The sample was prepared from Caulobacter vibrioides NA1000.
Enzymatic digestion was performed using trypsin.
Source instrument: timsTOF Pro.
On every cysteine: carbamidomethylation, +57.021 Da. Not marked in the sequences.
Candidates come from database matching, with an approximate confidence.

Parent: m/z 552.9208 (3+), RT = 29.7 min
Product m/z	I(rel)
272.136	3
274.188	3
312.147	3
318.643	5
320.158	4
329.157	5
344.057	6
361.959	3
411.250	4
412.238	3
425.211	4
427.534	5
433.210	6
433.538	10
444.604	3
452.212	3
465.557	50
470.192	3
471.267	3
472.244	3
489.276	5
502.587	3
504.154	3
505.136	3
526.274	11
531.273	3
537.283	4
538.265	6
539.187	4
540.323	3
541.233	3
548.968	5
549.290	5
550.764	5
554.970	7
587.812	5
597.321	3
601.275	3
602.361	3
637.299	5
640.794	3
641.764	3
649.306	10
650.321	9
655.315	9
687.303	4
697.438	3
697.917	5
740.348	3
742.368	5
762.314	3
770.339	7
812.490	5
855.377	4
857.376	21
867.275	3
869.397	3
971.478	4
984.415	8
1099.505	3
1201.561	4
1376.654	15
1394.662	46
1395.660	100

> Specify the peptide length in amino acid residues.
14 residues long.

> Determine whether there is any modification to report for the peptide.
No, nothing to report.

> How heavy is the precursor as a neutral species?
Result 1655.741 Da; calc: (m/z − 1.00728) × 3.

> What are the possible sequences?
FDPPTELSDEDHVR 0.99

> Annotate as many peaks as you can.
y2 = 274.188 | y3 = 411.250 | y11+++ = 433.210 | y12+++ = 465.557 | y4 = 526.274 | y5-H2O = 637.299 | y11-NH3++ = 640.794 | y11++ = 649.306 | y5 = 655.315 | b6 = 687.303 | y6 = 770.339 | y7 = 857.376 | b8-H2O = 869.397 | y9 = 1099.505 | y12-H2O = 1376.654 | y12 = 1394.662